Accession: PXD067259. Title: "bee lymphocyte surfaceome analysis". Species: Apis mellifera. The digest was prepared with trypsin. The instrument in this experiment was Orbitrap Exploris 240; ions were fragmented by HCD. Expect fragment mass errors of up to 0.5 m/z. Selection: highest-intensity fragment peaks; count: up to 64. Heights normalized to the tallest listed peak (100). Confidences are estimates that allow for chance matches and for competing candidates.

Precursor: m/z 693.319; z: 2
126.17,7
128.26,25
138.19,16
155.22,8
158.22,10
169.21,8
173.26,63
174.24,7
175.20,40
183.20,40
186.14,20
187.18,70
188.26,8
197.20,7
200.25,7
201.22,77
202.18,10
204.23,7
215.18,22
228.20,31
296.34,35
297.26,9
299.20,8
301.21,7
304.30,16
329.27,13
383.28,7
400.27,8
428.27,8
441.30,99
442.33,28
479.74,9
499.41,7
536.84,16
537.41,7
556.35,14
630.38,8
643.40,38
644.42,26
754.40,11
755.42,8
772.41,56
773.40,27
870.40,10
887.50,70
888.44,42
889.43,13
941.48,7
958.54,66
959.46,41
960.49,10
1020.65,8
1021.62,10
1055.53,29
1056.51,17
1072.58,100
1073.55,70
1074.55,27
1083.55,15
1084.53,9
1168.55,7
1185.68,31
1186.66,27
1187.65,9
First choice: VTINADESDHER
Confidence: high, 99%
Modified residues: none | Monoisotopic mass: 1384.6219 Da | Share of listed intensity explained: 72% | Backbone bonds with an ion: 10 of 11 | From protein: Protein disulfide-isomerase (LOC551435, A0A7M7SQD3) | Location: 287-298 | Measured neutral mass: 1384.623 Da | Order not fixed by the main ion series: V1-T2
Matched peaks:
158.22,y1-NH3
173.26,a2
175.20,y1
183.20,b2-H2O
201.22,b2
296.34,b3-H2O
304.30,y2
400.27,a4
428.27,b4
441.30,y3
442.33,y3 isotope
479.74,y8²⁺
499.41,b5
536.84,y9²⁺
556.35,y4
643.40,y5
754.40,y6-H2O
772.41,y6
773.40,y6 isotope
870.40,y7-NH3
887.50,y7
888.44,y7 isotope
941.48,y8-NH3
958.54,y8
959.46,y8 isotope
1055.53,y9-NH3
1056.51,y9-NH3 isotope
1072.58,y9
1073.55,y9 isotope
1168.55,y10-NH3
1185.68,y10
1186.66,y10 isotope